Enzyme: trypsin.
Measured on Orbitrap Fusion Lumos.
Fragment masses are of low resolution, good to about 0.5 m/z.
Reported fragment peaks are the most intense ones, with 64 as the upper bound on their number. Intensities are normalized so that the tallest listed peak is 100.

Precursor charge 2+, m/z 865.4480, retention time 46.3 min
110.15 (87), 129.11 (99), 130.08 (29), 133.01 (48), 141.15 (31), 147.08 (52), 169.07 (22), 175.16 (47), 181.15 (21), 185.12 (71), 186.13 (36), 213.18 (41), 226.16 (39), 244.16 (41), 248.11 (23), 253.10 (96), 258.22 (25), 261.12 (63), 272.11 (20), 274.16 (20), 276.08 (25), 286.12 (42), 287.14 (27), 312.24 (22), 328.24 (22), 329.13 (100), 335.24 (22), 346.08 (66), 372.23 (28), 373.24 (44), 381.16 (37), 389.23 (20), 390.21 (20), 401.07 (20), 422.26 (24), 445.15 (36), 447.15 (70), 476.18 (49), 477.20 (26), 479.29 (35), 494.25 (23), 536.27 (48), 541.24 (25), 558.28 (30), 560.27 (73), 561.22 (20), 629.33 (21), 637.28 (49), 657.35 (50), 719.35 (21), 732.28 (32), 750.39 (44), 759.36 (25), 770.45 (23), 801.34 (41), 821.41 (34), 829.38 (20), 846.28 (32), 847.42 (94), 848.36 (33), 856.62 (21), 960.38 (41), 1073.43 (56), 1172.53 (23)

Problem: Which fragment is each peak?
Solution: 147.08 is y1 +K | 261.12 is y2 +N | 390.21 is y3 +E | 447.15 is y4 +G | 560.27 is y5 +L | 732.28 is y7 +GD | 846.28 is y8 +N | 960.38 is y9 +N | 1073.43 is y10 +L | 1172.53 is y11 +V | 759.36 is y13++ +C[Carbamidomethyl]K[Carbamidomethyl] | 213.18 is b2 +VI | 373.24 is b3 +C[Carbamidomethyl] | 558.28 is b4 +K[Carbamidomethyl] | 657.35 is b5 +V | 770.45 is b6 +L | 129.11 is y1-H2O | 372.23 is y3-H2O | 829.38 is y8-NH3 | 541.24 is b4-NH3 | 185.12 is a2 | 629.33 is a5 | 856.62 is precursor-H2O++ | 561.22 is y5 isotope

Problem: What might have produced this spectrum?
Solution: VIC[Carbamidomethyl]K[Carbamidomethyl]VLNNGDLGENK
Posterior probability: 90%